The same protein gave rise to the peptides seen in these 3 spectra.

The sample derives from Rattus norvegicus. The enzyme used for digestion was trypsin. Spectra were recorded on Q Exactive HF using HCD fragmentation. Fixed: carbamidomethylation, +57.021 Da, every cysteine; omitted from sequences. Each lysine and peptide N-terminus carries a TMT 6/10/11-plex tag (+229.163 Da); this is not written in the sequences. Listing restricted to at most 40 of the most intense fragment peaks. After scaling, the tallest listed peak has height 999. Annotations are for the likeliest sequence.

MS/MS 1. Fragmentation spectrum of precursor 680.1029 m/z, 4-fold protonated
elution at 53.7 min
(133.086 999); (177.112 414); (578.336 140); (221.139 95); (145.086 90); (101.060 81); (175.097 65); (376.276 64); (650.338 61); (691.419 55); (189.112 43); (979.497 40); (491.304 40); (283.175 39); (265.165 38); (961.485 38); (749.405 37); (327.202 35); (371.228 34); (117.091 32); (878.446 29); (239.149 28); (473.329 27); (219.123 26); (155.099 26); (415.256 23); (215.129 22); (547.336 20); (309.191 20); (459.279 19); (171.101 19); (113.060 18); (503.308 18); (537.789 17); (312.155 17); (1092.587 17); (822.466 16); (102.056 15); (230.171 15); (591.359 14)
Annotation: y1 376.276; y2 491.304; y3 578.336; y4 691.419; y5 822.466; b3 650.338; b4 749.405; b5 878.446; b6 979.497; b7 1092.587; b6-H2O 961.485; E immonium 102.056; tag ion 230.171
Likeliest peptide: EYQVETIVDTLCTNMLSDK
Assignment confidence: 99%

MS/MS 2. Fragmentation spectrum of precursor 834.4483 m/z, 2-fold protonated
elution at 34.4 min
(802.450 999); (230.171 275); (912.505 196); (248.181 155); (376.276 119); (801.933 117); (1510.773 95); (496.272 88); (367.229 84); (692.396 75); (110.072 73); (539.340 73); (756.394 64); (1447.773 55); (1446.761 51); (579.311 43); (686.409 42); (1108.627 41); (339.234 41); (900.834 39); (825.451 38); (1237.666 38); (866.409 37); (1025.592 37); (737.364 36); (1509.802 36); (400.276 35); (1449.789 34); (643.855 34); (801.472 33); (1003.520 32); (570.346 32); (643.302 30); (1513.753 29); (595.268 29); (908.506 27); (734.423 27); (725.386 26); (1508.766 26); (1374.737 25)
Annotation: y1 376.276; y2 539.340; y3 686.409; y5 912.505; y6 1025.592; b1 367.229; b2 496.272; b4 756.394; y7-CH4SO 1108.627; y8-CH4SO 1237.666; b3-CH4SO 579.311; b4-CH4SO 692.396; a1 339.234; precursor-CH4SO^2 802.450; precursor-H2O^2 825.451; H immonium 110.072; tag ion 230.171
Likeliest peptide: HEM(+15.99)LPEFYK
Assignment confidence: 99%

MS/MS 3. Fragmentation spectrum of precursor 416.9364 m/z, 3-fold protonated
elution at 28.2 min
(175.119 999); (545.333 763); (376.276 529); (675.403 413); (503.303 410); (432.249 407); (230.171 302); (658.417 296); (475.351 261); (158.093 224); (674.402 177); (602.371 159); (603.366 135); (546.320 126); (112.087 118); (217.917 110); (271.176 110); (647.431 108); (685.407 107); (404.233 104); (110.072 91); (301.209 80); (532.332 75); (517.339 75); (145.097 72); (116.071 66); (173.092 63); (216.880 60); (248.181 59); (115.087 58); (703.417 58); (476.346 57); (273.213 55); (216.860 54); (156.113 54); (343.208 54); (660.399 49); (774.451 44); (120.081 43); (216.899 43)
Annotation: y1 376.276; y2 475.351; y4 647.431; b2 404.233; b3 503.303; b4 602.371; b5 703.417; b6 774.451; b5-H2O 685.407; tag ion 230.171
Likeliest peptide: SSVVTAVK
Assignment confidence: 99%

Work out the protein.
Cullin-associated NEDD8-dissociated protein 1 (Cand1, P97536).

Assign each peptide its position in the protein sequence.
EYQVETIVDTLCTNMLSDK (81-99), HEMLPEFYK (365-373), SSVVTAVK (983-990).

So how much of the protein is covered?
They cover 36 of 1230 residues (3%).